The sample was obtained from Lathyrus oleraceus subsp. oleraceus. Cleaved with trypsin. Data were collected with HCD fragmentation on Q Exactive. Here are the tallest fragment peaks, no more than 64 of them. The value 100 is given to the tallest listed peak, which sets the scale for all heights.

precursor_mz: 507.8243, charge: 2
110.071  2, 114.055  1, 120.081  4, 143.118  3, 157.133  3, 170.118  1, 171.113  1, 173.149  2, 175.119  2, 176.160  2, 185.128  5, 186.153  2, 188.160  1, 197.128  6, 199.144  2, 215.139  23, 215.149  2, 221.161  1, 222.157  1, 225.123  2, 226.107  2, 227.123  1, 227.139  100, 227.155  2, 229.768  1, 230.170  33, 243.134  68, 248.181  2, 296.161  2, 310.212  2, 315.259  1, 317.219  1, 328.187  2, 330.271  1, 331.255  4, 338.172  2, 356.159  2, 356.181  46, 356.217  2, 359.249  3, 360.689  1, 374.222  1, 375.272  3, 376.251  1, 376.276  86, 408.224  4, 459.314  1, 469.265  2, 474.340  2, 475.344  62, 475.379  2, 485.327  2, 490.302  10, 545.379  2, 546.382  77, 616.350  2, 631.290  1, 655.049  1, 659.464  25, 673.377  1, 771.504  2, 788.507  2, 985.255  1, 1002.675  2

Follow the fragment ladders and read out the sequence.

The precursor, m/z 507.8243 with charge state 2+, has neutral mass 1013.634 Da.

Take water plus a proton (19.018) as the start and read the y series from the C-terminus:
y1 376.276: +357.258 = K(+229.16)
y2 475.344: +99.068 = V
y3 546.382: +71.038 = A
y4 659.464: +113.082 = L/I
y5 788.507: +129.043 = E
From the last y ion to the whole peptide (MH+): 226.13 = residues not identified by this step

The b ladder begins at 1.007 (a proton) and is read from the N-terminus:
b1 114.055: +113.048 = A with the terminal +42.01
b2 227.139: +113.084 = L/I
b3 356.181: +129.042 = E
b4 469.265: +113.084 = L/I
How far from the last b ion to MH+ minus water? 527.37 = residues not identified by this step

The peptide that matches is [+42.0106]-ALEIAVK[+229.1629], with a calculated mass of 1013.632 Da. The steps do not tell L from I, so the letters chosen there are not shown by the ladders.

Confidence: very high
Peaks accounted for: b2+ at 227.14 | y1+ at 376.28 | y3+ at 546.38 | int LE at 243.13 | y2+ at 475.34 | b3+ at 356.18 | whole tag at 230.17 | y4+ at 659.46 | int LE-CO at 215.14 | int IA at 185.13 | int IA-CO at 157.13 | int AV-CO at 143.12 | y1-NH3+ at 359.25 | a3+ at 328.19 | a2+ at 199.14 | b4+ at 469.27 | y5+ at 788.51 | int LE-H2O at 225.12 | int LEI at 356.22 | b3-H2O+ at 338.17 | b1+ at 114.06 | int AV at 171.11